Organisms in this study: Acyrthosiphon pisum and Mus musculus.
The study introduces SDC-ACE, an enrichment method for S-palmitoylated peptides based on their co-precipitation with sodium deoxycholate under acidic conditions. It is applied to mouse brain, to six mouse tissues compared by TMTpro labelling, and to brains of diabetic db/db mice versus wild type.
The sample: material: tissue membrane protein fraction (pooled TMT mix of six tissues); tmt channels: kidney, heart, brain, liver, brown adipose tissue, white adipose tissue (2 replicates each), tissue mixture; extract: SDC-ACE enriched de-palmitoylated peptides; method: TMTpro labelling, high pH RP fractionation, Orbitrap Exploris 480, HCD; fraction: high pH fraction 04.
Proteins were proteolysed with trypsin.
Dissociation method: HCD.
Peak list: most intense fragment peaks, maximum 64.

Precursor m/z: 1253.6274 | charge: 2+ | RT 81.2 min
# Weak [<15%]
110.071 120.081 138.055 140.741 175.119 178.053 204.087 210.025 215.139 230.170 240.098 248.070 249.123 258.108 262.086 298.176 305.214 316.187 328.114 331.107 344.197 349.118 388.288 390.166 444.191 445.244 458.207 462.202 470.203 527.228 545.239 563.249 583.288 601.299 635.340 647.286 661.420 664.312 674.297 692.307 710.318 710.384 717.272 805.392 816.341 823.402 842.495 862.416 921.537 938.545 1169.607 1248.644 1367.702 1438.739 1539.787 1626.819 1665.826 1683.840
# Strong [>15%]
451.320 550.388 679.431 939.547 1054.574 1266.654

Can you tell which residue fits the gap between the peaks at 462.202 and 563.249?
A residue mass of 101.048, that of threonine (T), matches the observed gap of 101.047.

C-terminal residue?
K, that is, lysine.

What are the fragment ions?
451.32 y1 +K[TMTpro], 550.39 y2 +V, 679.43 y3 +E, 842.50 y4 +Y, 939.55 y5 +P, 1054.57 y6 +D, 1169.61 y7 +D, 1266.65 y8 +P, 1367.70 y9 +T, 1438.74 y10 +A, 1539.79 y11 +T, 1626.82 y12 +S, 1683.84 y13 +G, 248.07 b2 +SC[Carbamidomethyl], 349.12 b3 +T, 462.20 b4 +L, 563.25 b5 +T, 710.32 b6 +F, 823.40 b7 +L, 661.42 y3-H2O, 921.54 y5-H2O, 1248.64 y8-H2O, 1665.83 y13-H2O, 331.11 b3-H2O, 444.19 b4-H2O, 545.24 b5-H2O, 692.31 b6-H2O, 805.39 b7-H2O, 862.42 b8-H2O, 215.14 internal TL, 249.12 internal TF, 262.09 internal C[Carbamidomethyl]T, 298.18 internal TLT-H2O, 316.19 internal TLT, 328.11 internal PDD, 390.17 internal PYE, 717.27 internal PDDPYE, 120.08 immonium F, 305.21 intact tag

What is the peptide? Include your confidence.
1) SC[Carbamidomethyl]TLTFLGSTATPDDPYEVK[TMTpro] (very high)

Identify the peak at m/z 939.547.
m/z 939.547: y5, the last 5 residues (PYEVK), charge 1+.

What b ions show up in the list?
b2, b3, b4, b5, b6 and b7.